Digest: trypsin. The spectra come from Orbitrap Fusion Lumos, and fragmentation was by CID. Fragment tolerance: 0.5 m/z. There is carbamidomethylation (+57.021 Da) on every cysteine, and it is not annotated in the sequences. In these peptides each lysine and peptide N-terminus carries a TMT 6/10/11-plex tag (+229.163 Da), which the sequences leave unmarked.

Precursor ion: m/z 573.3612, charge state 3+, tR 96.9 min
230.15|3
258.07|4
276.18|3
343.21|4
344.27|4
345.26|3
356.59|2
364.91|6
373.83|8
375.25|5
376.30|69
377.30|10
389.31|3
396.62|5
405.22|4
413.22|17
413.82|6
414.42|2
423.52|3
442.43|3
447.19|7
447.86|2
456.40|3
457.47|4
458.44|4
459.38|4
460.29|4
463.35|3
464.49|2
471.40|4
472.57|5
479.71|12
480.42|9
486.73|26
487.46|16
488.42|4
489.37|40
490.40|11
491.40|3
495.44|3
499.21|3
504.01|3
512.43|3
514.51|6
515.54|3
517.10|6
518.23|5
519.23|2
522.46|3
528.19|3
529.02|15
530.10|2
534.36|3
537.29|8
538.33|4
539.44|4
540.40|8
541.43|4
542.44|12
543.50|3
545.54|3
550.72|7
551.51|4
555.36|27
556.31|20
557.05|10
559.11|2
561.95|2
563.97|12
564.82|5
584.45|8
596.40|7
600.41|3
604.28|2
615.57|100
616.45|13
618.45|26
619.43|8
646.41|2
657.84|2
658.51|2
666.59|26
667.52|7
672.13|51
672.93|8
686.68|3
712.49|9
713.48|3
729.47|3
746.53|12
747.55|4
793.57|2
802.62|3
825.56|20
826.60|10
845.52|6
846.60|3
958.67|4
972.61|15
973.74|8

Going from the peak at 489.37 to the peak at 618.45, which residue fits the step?
The peaks are 129.08 apart, matching glutamate (E) with residue mass 129.04.

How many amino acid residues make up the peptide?
A total of 10 residues.

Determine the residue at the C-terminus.
Lysine, i.e. K.

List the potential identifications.
  QLIQLFQELK - confident

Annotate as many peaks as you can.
{"615.57": "b8^2+", "376.30": "y1", "672.13": "b9^2+", "489.37": "y2", "486.73": "b6^2+", "618.45": "y3", "825.56": "b5", "413.22": "b5^2+", "972.61": "b6", "746.53": "y4", "490.40": "y2 13C", "826.60": "b5 13C", "377.30": "y1 13C", "712.49": "b4", "973.74": "b6 13C", "584.45": "b3", "373.83": "y4^2+", "619.43": "y3 13C", "747.55": "y4 13C", "713.48": "b4 13C", "600.41": "y3-H2O"}

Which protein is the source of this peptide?
ATPase (Synpcc7942_0560, Q31QS7), residues 176 to 185 (shared; other genes: 1).

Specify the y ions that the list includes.
y1, y2, y3 and y4.

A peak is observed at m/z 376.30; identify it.
That's y1 at m/z 376.30, in other words the last residue (K), charge 1+.